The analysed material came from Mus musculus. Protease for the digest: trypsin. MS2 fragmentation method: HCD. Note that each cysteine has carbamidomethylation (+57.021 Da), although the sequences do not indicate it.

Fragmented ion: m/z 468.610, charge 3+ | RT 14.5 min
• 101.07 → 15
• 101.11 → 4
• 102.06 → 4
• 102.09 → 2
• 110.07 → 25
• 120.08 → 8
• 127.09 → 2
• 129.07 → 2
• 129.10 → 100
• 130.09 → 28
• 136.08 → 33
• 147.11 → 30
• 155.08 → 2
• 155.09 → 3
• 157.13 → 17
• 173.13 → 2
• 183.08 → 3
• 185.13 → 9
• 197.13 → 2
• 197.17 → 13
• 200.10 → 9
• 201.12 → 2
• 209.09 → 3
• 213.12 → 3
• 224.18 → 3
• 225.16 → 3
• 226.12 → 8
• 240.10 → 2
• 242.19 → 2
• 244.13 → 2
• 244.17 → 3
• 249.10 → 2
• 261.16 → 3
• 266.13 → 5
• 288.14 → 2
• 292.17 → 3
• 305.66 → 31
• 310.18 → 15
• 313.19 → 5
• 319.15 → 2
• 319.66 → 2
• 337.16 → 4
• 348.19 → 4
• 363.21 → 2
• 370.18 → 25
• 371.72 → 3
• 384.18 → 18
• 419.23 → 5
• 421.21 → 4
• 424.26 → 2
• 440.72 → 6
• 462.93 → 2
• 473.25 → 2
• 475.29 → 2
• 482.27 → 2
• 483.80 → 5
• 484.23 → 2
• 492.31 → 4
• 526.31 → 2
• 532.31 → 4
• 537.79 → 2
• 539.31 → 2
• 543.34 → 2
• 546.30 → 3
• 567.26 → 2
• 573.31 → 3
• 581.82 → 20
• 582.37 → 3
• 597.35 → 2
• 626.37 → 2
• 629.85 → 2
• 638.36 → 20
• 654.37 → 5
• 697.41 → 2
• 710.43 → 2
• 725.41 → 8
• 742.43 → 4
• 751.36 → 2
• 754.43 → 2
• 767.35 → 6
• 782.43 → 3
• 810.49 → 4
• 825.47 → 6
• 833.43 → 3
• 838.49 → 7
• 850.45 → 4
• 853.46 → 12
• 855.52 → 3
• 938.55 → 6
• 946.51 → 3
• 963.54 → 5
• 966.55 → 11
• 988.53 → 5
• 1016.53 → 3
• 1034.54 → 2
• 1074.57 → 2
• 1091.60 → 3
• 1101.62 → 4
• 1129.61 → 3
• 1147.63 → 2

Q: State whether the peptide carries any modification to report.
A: Nope.

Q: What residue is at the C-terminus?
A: K, lysine.

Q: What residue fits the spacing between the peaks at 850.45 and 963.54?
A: A difference of 113.09 is observed; it matches leucine or isoleucine (L/I), residue mass 113.08.

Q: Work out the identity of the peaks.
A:
mz,ion
147.11,y1
310.18,y2
850.45,y6
963.54,y7
482.27,y7++
1091.60,y8
546.30,y8++
581.82,y9++
638.36,y10++
242.19,b2
483.80,b8++
129.10,y1-H2O
130.09,y1-NH3
292.17,y2-H2O
421.21,y3-NH3
833.43,y6-NH3
946.51,y7-NH3
1074.57,y8-NH3
537.79,y8-NH3++
573.31,y9-NH3++
629.85,y10-NH3++
224.18,b2-H2O
225.16,b2-NH3
424.26,b4-NH3
475.29,b8-NH3++
539.31,b9-NH3++
101.11,a1
462.93,precursor-NH3+++
313.19,internal LAQ
526.31,internal QIRQ
101.07,imm. Q
136.08,imm. Y

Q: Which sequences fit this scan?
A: KLAQIRQQQYK
Confidence in the match: 99%

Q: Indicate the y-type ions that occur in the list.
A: y1, y2, y6, y7, y8, y9 and y10.